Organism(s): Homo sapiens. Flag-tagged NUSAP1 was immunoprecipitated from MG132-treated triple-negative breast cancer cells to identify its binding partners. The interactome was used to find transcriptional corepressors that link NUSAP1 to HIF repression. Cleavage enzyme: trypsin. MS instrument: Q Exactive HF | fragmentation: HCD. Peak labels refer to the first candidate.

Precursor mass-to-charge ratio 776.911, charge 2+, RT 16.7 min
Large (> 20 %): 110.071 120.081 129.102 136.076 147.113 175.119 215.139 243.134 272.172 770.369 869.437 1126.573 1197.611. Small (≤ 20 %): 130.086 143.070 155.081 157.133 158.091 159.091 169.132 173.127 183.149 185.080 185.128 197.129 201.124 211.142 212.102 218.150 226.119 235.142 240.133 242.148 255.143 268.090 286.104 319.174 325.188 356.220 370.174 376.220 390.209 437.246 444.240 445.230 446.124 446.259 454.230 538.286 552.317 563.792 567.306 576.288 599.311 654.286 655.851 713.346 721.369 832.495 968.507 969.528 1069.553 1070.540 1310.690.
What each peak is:
  110.071 imm. H
  157.133 internal IA-CO
  158.091 y1-NH3+
  159.091 imm. W
  173.127 internal TV-CO
  175.119 y1+
  185.128 internal IA
  201.124 internal TV
  215.139 a2+
  242.148 internal IAG
  243.134 b2+
  319.174 y3+
  356.220 b3+
  390.209 y4+
  563.792 y11++
  576.288 y5+
  599.311 y12++
  655.851 y13++
  713.346 y6+
  770.369 y7+
  869.437 y8+
  968.507 y9+
  1069.553 y10+
  1126.573 y11+
  1197.611 y12+
  1310.690 y13+
Sequence: LEIAGTVVGHWAGSR (90%)
Modifications: none; Matched intensity: 51%; Bonds covered: 12 of 14; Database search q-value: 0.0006; Source protein: Constitutive coactivator of PPAR-gamma-like protein 1 (FAM120A, Q9NZB2); Protein positions: 947-961; Species: Homo sapiens